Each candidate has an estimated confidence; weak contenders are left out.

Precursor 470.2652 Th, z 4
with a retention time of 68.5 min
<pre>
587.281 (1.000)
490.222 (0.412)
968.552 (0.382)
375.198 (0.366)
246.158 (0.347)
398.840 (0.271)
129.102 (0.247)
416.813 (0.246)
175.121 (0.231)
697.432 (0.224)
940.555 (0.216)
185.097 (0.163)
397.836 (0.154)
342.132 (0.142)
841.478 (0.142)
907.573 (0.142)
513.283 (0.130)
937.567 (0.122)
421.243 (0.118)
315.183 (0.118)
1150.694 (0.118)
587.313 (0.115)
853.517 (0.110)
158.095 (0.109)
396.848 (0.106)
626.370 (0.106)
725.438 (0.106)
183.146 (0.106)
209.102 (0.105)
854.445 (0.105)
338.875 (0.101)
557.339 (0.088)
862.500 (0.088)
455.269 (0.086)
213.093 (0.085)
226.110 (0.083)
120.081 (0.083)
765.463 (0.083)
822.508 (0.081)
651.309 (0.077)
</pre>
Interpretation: DKGLADRLVPIIPDEAR
Confidence in the match: very likely, 90%
Calculated monoisotopic mass: 1877.0371 Da
Mass error: -2.9 ppm
Cleavages seen: 6 of 16
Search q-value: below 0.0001
Protein: Pyruvate dehydrogenase E1 component (aceE, Q8NNF6)
Location: 536-552
Species: Corynebacterium glutamicum
Observed mass: 1877.032 Da
Assignments:
<pre>
587.281 (1.000) y5
490.222 (0.412) y4
968.552 (0.382) b9
375.198 (0.366) y3
246.158 (0.347) y2
398.840 (0.271) ?
129.102 (0.247) ?
416.813 (0.246) ?
175.121 (0.231) y1
697.432 (0.224) ?
940.555 (0.216) a9
185.097 (0.163) ?
397.836 (0.154) ?
342.132 (0.142) PDE internal
841.478 (0.142) ?
907.573 (0.142) ?
513.283 (0.130) ?
937.567 (0.122) ?
421.243 (0.118) ?
315.183 (0.118) ?
1150.694 (0.118) ?
587.313 (0.115) ?
853.517 (0.110) ?
158.095 (0.109) y1-NH3
396.848 (0.106) ?
626.370 (0.106) ?
725.438 (0.106) ?
183.146 (0.106) ?
209.102 (0.105) ?
854.445 (0.105) ?
338.875 (0.101) ?
557.339 (0.088) ?
862.500 (0.088) ?
455.269 (0.086) ?
213.093 (0.085) ?
226.110 (0.083) ?
120.081 (0.083) ?
765.463 (0.083) ?
822.508 (0.081) ?
651.309 (0.077) ?
</pre>

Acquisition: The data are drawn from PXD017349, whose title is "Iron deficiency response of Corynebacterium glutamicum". The sample originates from Corynebacterium glutamicum ATCC 13032. Recorded for this sample: strain: ATCC 13032; genotype: wild type; material: cells; medium: glucose minimal medium; time: late exponential phase; treatment: regular iron; dose: 36 µM iron. Proteins were proteolysed with trypsin. MS/MS acquired on TripleTOF 6600.